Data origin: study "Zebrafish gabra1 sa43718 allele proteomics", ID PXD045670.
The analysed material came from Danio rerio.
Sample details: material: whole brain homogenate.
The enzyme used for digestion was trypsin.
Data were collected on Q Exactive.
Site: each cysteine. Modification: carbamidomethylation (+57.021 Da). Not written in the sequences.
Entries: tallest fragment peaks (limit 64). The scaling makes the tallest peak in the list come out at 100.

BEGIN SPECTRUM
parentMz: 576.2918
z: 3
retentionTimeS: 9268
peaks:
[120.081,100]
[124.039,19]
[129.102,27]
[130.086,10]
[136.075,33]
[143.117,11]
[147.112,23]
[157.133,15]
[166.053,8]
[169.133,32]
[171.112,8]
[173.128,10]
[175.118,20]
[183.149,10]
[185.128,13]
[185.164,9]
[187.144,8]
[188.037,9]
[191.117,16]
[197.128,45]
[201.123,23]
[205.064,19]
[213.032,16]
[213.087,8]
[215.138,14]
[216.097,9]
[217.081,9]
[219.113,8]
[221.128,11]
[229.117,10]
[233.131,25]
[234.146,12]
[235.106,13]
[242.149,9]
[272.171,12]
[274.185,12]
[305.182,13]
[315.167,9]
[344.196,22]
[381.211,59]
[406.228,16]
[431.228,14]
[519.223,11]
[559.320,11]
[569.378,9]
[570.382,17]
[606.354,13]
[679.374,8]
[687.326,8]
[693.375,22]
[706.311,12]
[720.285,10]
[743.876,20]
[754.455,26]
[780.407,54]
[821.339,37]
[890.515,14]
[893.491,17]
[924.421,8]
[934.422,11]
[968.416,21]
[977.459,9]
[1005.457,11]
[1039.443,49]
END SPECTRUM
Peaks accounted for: 147.112 [y1 +K], 305.182 [y3 +GT], 406.228 [y4 +T], 693.375 [y7 +SSL], 780.407 [y8 +S], 893.491 [y9 +I], 205.064 [b2 +GM(+15.99)], 519.223 [b6], 129.102 [y1-H2O], 130.086 [y1-NH3]
ID: GM(+15.99)VSGAVSEISSSLTGTK
How sure: very high, 99%
Other contenders: nothing close
Elemental formula: C70H123N19O29S
Monoisotopic mass: 1725.8455 Da
Precursor mass error: +4.7 ppm
Explained intensity: 18%
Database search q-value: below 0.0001
Taxon: Danio rerio
Precursor neutral mass: 1725.854 Da